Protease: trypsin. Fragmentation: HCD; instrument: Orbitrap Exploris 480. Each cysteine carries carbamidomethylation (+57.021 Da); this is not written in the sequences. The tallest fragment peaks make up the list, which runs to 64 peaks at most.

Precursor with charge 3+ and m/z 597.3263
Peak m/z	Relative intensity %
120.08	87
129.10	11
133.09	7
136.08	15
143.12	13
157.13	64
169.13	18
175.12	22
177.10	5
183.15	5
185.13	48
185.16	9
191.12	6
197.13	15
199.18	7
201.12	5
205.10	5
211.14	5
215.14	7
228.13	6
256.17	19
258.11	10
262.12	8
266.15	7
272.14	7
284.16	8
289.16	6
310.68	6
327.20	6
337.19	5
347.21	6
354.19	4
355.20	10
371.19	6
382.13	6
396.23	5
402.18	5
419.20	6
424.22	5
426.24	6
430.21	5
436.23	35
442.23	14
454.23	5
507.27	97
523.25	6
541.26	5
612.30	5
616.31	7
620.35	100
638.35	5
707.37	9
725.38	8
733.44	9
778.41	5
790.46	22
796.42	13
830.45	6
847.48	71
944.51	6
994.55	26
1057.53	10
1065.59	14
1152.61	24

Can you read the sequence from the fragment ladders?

The precursor ion at m/z 597.3263 carries charge 3+, so its neutral mass is 1788.957 Da.

y series, C-terminal residue first, counted from water plus a proton (19.018):
y1 175.12: +156.10 = R
y2 289.16: +114.04 = N
y3 436.23: +147.07 = F
y4 507.27: +71.04 = A
y5 620.35: +113.08 = L/I
y6 733.44: +113.09 = L/I
y7 790.46: +57.02 = G
y8 847.48: +57.02 = G
y9 994.55: +147.07 = F
y10 1065.59: +71.04 = A
y11 1152.61: +87.02 = S
What remains between the final y ion and the whole peptide (MH+)? 637.35 = a gap of unknown composition

The b series goes from the N-terminus, and its starting value is a proton (1.007):
b2 185.13: +184.12 = perhaps A + L/I (order unknown)
b3 256.17: +71.04 = A
b4 327.20: +71.03 = A
b5 442.23: +115.03 = D
b7 638.35: +196.12 = perhaps P + V (order unknown)
b8 725.38: +87.03 = S
b9 796.42: +71.04 = A
b? 1057.53: +261.11 = perhaps F + N (order unknown)

Putting the steps together: [184.12]AAD[196.12]SAFGGLLAFNR. This is not a full sequence. Each L may be isoleucine.

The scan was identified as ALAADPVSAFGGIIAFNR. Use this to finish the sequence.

AL accounts for the 184.12 gap (calc. 184.121).
PV accounts for the 196.12 gap (calc. 196.121).
The peptide's calculated mass is 1788.952 Da.

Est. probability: 99%
Matched peaks: y1 175.12 | y2 289.16 | y3 436.23 | y4 507.27 | y5 620.35 | y5++ 310.68 | y6 733.44 | y7 790.46 | y8 847.48 | y9 994.55 | y10 1065.59 | y11 1152.61 | b2 185.13 | b3 256.17 | b4 327.20 | b5 442.23 | b7 638.35 | b8 725.38 | b9 796.42 | b12 1057.53 | y2-NH3 272.14 | y3-NH3 419.20 | y8-NH3 830.45 | b5-H2O 424.22 | b8-H2O 707.37 | b9-H2O 778.41 | a2 157.13 | internal PV-CO 169.13 | internal FG-CO 177.10 | internal PV 197.13 | internal FG 205.10 | internal GGI 228.13 | internal AAD 258.11 | internal FN 262.12 | internal PVS-H2O 266.15 | internal PVS 284.16 | internal PVSA 355.20 | internal LAAD 371.19 | imm. F 120.08